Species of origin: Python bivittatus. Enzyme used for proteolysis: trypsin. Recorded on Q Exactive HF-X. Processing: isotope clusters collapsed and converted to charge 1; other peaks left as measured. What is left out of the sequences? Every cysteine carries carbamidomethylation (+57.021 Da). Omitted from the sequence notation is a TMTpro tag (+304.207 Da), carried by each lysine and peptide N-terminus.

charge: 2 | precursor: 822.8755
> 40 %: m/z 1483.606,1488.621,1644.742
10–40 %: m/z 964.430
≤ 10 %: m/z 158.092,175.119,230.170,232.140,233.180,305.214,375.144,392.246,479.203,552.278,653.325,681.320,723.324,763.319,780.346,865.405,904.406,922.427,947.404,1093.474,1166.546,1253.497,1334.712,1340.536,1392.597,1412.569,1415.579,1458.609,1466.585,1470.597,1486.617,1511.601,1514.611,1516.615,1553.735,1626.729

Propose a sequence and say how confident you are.
SCEPSGPFSCGR [near certain]

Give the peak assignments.
158.092 y1-NH3
175.119 y1
232.140 y2
305.214 tag ion
375.144 y3-NH3
392.246 b1
479.203 y4
552.278 b2
653.325 a3
681.320 b3
723.324 y6
763.319 y7-NH3
780.346 y7
865.405 b5
922.427 b6
947.404 y9-NH3
964.430 y9
1093.474 y10
1166.546 b8
1253.497 y11
1644.742 precursor

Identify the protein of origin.
Coagulation factor IX-like (LOC112540883, A0A9F5MYC8), residues 123 to 134.